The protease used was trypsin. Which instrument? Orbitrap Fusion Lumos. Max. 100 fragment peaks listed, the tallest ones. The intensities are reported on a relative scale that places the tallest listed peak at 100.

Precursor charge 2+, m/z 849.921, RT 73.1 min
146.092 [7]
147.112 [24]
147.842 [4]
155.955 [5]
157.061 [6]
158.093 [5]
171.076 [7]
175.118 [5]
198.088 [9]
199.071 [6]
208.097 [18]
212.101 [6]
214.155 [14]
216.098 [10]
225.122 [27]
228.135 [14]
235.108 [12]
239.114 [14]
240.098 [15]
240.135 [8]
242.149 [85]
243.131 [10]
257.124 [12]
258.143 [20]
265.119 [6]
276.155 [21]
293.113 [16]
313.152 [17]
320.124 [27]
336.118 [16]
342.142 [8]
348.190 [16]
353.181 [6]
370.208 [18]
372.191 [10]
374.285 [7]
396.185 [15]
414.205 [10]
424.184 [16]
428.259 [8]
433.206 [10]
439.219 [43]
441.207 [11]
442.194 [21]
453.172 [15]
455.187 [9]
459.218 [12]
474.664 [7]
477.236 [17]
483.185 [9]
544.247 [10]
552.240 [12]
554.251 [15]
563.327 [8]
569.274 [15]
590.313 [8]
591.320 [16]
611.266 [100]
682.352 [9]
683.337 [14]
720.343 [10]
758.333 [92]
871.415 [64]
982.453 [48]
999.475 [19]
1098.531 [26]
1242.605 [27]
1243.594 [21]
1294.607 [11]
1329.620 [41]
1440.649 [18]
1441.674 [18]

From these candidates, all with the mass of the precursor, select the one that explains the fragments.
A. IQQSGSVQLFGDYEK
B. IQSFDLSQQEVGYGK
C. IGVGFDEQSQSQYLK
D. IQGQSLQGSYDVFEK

Pick A, IQQSGSVQLFGDYEK. For the b and y ions, the match counts are 13 for A, 2 for B, 1 for C and 3 for D.

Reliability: 99%
Identified fragments:
y1	147.112
int. QS-H2O	198.088
a2	214.155
int. QS	216.098
b2-NH3	225.122
int. VQ	228.135
b2	242.149
int. QQ	257.124
y2-H2O	258.143
int. YE-CO	265.119
y2	276.155
int. YE	293.113
int. FGD	320.124
int. GDY	336.118
b3-NH3	353.181
b3	370.208
int. LFGD	433.206
y3	439.219
int. FGDY	483.185
y4	554.251
y5	611.266
b7-H2O	682.352
b7-NH3	683.337
y13-H2O^2	720.343
y6	758.333
y7	871.415
y8-NH3	982.453
y8	999.475
y9	1098.531
y11	1242.605
b12-NH3	1243.594
y12	1329.620
y13-NH3	1440.649